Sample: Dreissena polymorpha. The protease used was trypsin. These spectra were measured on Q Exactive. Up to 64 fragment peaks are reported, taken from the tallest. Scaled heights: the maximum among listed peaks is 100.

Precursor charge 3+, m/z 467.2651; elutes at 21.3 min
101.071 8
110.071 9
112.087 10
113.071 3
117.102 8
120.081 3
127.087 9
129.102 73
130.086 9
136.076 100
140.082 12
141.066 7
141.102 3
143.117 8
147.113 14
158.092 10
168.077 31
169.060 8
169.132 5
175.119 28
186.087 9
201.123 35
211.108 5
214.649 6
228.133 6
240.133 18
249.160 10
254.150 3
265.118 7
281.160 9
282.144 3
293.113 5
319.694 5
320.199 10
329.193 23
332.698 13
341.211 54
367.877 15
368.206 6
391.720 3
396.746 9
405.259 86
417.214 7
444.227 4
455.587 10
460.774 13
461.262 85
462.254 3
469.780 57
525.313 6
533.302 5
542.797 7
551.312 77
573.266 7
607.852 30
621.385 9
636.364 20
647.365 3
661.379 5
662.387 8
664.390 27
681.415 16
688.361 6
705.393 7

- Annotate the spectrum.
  {"175.119": "y1", "329.193": "y3", "681.415": "y6", "341.211": "y6(2+)", "405.259": "y7(2+)", "469.780": "y8(2+)", "551.312": "y9(2+)", "367.877": "y9(3+)", "607.852": "y10(2+)", "636.364": "y11(2+)", "186.087": "b2", "664.390": "y6-NH3", "332.698": "y6-NH3(2+)", "396.746": "y7-NH3(2+)", "460.774": "y8-H2O(2+)", "542.797": "y9-NH3(2+)", "168.077": "b2-H2O", "169.060": "b2-NH3", "281.160": "b3-H2O", "282.144": "b3-NH3", "444.227": "b4-H2O", "573.266": "b5-H2O", "101.071": "a1", "158.092": "a2", "461.262": "precursor-H2O(3+)", "265.118": "internal-YE-CO", "293.113": "internal-YE", "112.087": "imm(R-NH3)", "136.076": "imm(Y)"}

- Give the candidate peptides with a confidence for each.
  QGLYEKPVRPGR
Est. probability: 99%